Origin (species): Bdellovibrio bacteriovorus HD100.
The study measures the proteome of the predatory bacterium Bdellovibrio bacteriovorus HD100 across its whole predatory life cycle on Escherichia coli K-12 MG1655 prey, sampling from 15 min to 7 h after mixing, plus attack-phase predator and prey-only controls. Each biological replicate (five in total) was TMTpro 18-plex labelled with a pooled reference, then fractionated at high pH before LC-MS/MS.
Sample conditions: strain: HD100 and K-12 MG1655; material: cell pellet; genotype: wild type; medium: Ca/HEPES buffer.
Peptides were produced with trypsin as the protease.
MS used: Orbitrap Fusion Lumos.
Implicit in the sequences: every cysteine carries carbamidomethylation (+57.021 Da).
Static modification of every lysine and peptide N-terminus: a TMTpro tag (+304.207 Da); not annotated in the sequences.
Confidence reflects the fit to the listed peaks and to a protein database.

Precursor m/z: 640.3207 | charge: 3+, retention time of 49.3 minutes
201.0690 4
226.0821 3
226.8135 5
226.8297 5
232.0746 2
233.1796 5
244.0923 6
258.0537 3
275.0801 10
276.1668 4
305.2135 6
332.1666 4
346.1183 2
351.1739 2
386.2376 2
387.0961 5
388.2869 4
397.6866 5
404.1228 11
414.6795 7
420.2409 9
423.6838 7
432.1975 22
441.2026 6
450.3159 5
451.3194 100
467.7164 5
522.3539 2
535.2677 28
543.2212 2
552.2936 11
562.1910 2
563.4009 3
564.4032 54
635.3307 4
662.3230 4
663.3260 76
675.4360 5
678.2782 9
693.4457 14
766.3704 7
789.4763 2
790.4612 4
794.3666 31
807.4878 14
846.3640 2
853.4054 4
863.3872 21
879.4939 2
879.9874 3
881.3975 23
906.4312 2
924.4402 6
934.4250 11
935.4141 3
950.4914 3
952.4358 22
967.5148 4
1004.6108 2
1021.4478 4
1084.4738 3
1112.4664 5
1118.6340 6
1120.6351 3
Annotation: 451.3194 (y1 +K); 564.4032 (y2 +I); 693.4457 (y3 +E); 807.4878 (y4 +N); 967.5148 (y5 +C); 420.2409 (b1 +D); 535.2677 (b2 +D); 663.3260 (b3 +Q); 794.3666 (b4 +M); 881.3975 (b5 +S); 952.4358 (b6 +A); 1112.4664 (b7 +C); 675.4360 (y3-H2O); 789.4763 (y4-H2O); 790.4612 (y4-NH3); 950.4914 (y5-NH3); 863.3872 (b5-H2O); 934.4250 (b6-H2O); 935.4141 (b6-NH3); 635.3307 (a3); 766.3704 (a4); 853.4054 (a5); 924.4402 (a6); 1084.4738 (a7); 232.0746 (int AC); 244.0923 (int DQ); 275.0801 (int CN); 346.1183 (int ACN); 404.1228 (int CNE); 305.2135 (intact tag)
Shortlist:
1. DDQMSACNEIK: 0.99
Mods: only the fixed ones
Theoretical neutral mass: 1917.9421 Da
Precursor error: -1.0 ppm
From protein: Uncharacterized protein (Bd2058, Q6MLF3)
Position in protein: 413-423
Taxon: Bdellovibrio bacteriovorus
Precursor neutral mass: 1917.940 Da
Residues the ladder does not order: none